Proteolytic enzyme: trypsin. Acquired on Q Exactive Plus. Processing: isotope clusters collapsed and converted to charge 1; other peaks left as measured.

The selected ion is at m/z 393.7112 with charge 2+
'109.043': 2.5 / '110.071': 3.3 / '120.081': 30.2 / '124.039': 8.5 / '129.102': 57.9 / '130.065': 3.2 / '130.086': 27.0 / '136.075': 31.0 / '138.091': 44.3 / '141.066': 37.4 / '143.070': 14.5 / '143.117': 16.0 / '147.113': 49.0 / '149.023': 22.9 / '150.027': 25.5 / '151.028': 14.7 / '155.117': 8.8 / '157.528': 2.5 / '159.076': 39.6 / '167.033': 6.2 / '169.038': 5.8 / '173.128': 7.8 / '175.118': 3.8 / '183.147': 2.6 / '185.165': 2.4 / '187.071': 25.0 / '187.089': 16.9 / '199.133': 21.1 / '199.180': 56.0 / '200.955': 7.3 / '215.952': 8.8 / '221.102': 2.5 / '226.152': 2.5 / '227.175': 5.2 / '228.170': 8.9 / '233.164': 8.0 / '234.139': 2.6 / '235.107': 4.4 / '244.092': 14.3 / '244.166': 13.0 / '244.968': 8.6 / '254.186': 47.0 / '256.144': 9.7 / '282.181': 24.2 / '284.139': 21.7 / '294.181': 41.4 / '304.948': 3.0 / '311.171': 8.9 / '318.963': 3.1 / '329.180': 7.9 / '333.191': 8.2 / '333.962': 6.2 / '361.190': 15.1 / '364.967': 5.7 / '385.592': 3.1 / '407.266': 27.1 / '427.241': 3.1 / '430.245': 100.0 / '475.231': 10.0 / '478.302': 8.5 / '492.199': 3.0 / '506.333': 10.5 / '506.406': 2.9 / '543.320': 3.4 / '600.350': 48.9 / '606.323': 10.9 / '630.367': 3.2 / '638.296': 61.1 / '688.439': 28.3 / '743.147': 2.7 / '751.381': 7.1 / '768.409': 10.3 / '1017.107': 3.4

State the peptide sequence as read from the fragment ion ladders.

The precursor ion (m/z 393.7112, charge 2+) has a neutral mass of 785.408 Da.

Take water plus a proton (19.018) as the start and read the y series from the C-terminus:
y1 147.113: +128.095 = K
y2 333.191: +186.078 = W
y3 430.245: +97.054 = P
y5 600.350: +170.105 = a gap that could be A + V, or G + L/I
Delta mass, final y ion to intact peptide (MH+): 186.07 = a gap that could be W, or A + D, or E + G

Starting from a proton (1.007), the b series reads from the N-terminus:
b(n) 187.071: +186.064 = a gap that could be W, or A + D, or E + G
b(n) 244.092: +57.021 = G

Joining the ladders at b 244.092 and y 430.245: 113.09 = L/I

What the steps support is {186.064}GLPWK; they leave the rest open. Read L as L or I.

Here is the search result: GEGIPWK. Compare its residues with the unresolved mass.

186.064: GE, 186.064 by calculation
Calculated mass 785.407 Da; observed 785.408 Da.

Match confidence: 0.98
Fragment matches: 430.245 is y3; 129.102 is y1-18; 147.113 is y1; 600.350 is y5; 159.076 is a2; 130.086 is y1-17; 187.071 is b2; 244.092 is b3; 333.191 is y2